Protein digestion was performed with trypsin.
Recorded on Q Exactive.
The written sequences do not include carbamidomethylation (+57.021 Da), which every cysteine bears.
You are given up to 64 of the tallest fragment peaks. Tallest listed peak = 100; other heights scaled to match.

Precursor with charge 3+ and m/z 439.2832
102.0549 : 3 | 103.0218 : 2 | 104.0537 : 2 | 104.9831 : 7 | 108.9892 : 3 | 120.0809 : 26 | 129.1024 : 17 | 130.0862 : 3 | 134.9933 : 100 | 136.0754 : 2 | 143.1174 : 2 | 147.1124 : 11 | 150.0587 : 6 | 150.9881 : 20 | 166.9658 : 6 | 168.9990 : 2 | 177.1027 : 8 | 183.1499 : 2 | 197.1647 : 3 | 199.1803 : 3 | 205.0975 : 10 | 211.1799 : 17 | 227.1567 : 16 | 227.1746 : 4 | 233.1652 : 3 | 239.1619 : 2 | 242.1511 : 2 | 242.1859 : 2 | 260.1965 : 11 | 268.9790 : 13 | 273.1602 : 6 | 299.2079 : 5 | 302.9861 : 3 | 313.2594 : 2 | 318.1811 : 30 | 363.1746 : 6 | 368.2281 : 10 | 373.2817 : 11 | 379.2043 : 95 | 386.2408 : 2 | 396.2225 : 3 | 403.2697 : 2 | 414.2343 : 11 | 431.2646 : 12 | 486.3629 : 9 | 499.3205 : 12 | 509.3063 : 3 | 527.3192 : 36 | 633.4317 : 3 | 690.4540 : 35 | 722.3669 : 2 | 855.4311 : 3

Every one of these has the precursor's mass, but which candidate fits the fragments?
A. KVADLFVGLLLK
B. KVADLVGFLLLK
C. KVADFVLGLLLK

B, i.e. KVADLVGFLLLK.

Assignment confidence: firm
Labelled peaks: 147.1124: y1 +K; 260.1965: y2 +L; 373.2817: y3 +L; 486.3629: y4 +L; 633.4317: y5 +F; 690.4540: y6 +G; 299.2079: b3 +KVA; 414.2343: b4 +D; 527.3192: b5 +L; 129.1024: y1-H2O; 130.0862: y1-NH3; 242.1859: y2-H2O; 396.2225: b4-H2O; 509.3063: b5-H2O; 386.2408: a4; 499.3205: a5; 318.1811: int. GFL; 431.2646: int. GFLL; 120.0809: immonium F